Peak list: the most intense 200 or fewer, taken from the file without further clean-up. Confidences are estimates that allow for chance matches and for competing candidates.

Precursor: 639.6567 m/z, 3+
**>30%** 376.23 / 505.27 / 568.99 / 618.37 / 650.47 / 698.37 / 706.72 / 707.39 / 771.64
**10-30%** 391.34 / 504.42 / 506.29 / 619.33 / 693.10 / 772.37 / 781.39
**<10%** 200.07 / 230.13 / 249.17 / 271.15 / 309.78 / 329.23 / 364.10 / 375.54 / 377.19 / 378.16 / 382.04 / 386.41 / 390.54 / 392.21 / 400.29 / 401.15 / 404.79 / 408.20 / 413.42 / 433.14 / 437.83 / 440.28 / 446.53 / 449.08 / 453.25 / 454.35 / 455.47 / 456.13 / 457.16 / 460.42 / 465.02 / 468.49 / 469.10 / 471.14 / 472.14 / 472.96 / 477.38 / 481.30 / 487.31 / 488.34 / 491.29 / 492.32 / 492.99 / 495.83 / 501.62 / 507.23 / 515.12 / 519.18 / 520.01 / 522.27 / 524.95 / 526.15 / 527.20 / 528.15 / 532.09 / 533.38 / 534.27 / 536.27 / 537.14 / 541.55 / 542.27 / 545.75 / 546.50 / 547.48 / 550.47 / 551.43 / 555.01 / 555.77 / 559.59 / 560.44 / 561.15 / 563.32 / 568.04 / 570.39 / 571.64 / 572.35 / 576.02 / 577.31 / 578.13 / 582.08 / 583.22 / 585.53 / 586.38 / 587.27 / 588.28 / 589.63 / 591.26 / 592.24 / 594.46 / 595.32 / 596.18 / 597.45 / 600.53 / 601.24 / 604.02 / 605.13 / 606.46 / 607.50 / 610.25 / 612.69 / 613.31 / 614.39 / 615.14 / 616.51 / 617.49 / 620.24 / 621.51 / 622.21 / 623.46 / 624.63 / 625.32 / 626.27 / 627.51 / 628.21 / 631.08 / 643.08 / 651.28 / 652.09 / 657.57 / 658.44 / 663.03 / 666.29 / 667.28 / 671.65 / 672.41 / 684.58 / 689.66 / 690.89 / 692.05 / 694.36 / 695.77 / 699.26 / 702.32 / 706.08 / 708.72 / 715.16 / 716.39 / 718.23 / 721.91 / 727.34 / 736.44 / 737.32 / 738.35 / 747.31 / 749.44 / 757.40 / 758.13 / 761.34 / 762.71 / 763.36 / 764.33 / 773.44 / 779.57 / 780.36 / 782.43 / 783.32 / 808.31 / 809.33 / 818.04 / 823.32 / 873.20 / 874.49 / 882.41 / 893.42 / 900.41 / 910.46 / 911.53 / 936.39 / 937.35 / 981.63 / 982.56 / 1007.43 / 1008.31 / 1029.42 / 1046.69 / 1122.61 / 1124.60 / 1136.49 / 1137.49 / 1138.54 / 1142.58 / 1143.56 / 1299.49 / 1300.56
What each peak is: 505.27 = y2 | 771.64 = b14^2 | 706.72 = b13^2 | 650.47 = b12^2 | 618.37 = y3 | 376.23 = y1 | 568.99 = b11^2 | 506.29 = y2 M+1 | 781.39 = y4 | 504.42 = b10^2 | 619.33 = y3 M+1 | 391.34 = y4^2 | 782.43 = y4 M+1 | 763.36 = y4-H2O | 377.19 = y1 M+1 | 1136.49 = b11 | 910.46 = y5 | 487.31 = y2-H2O | 936.39 = b9 | 666.29 = b6 | 808.31 = b8 | 737.32 = b7 | 626.27 = y9^2 | 404.79 = b8^2 | 537.14 = b5 | 981.63 = y6 | 488.34 = y2-H2O M+1 | 764.33 = y4-H2O M+1 | 982.56 = y6 M+1
Top candidate: GHENVEAAQAEYIEK(tmt) (confidence 99%)
Modifications: a TMT 6/10/11-plex tag on K15
Elemental formula: C80[13C]4H130N21[15N]O29
Calculated mass: 1915.9479 Da
Explained intensity: 50%
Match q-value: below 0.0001
Source protein: Propionyl-CoA carboxylase beta chain, mitochondrial (PCCB, P05166)
Measured neutral mass: 1915.948 Da
Residues whose order the peaks leave open: G1-V5

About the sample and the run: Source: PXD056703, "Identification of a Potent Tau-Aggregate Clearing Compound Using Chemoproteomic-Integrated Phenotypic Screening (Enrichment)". Sampled organism(s): Homo sapiens. Chemoproteomic target identification for a tau-aggregate clearing compound: SH-SY5Y cells were treated with photoaffinity/alkyne probe compounds with or without excess competitor compound, and probe-labelled proteins were enriched and quantified by TMT multiplexing. The study aims to find the protein targets (e.g. ER thioredoxin-domain proteins) that mediate tau aggregate clearance. The sample: strain: SH-SY5Y; material: cell lysate; extract: streptavidin enrichment of probe-labelled proteins. Cleaved with trypsin. Acquired on Orbitrap Fusion Lumos with CID. Fragments were measured at unit resolution, so match them within 0.5 m/z.